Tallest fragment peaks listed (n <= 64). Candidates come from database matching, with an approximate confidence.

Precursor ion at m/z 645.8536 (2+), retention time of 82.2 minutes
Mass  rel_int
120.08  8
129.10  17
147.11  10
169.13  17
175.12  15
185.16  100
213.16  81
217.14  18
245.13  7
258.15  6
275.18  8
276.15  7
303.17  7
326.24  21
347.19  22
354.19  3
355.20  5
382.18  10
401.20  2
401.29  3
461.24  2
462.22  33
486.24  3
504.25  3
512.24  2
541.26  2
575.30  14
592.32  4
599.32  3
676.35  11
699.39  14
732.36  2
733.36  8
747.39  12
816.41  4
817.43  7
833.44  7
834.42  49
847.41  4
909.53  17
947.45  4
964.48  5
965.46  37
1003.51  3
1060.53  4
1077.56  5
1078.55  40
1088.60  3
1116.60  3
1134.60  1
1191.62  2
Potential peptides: {"VILMSATLN[Deamidated]AEK": "99%"}
Precursor mass error: +2.0 ppm
Cleavages seen: 11 of 11
Organism: Homo sapiens
Measured neutral mass: 1289.693 Da
Residues whose order the peaks leave open: none
Interpreted peaks:
129.10 y(1)-H2O
147.11 y(1)
185.16 a(2)
213.16 b(2)
217.14 internal LM-CO
245.13 internal LM
258.15 y(2)-H2O
276.15 y(2)
326.24 b(3)
347.19 y(3)
401.20 internal ATLN[Deamidated]
462.22 y(4)
575.30 y(5)
676.35 y(6)
747.39 y(7)
816.41 y(8)-H2O
834.42 y(8)
947.45 y(9)-H2O
965.46 y(9)
1060.53 y(10)-H2O
1078.55 y(10)
1191.62 y(11)

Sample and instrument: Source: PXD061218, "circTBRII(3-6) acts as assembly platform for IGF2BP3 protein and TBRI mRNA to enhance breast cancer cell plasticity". The sample material stems from Homo sapiens. Experimental condition: strain: MDA-MB-231; material: cell lysate; extract: RNA pull-down with biotinylated antisense probe, on-bead tryptic digest. The protease here was trypsin. Mass spectrometer: Orbitrap Exploris 480. Fragmentation method: HCD.